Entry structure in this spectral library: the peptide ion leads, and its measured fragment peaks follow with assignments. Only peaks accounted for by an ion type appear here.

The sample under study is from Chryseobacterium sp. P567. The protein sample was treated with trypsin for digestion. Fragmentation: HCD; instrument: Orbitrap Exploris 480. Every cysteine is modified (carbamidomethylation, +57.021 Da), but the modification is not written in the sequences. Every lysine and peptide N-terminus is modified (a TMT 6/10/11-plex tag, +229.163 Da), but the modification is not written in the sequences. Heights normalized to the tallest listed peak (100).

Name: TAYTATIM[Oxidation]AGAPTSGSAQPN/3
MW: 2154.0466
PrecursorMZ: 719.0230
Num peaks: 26
133.061 12 y1
136.076 6 immonium Y
212.103 6 y2-H2O
213.087 11 y2-NH3
230.113 100 y2
230.170 48 intact tag
340.162 4 y3-H2O
347.138 4 int M[Oxidation]AGA
402.255 5 b2
412.183 4 y4-NH3
430.192 4 int PTSGS
501.230 4 int PTSGSA
565.320 14 b3
648.352 7 b4-H2O
666.365 9 b4
737.403 26 b5
820.438 27 b6-H2O
838.448 33 b6
933.522 10 b7-H2O
951.535 12 b7
1098.573 5 b8
1169.604 4 b9
1226.627 6 b10
1233.666 4 b11-CH4SO
1234.675 5 b11-CH4SO iso1
1297.657 10 b11
Certainty: confident, 99%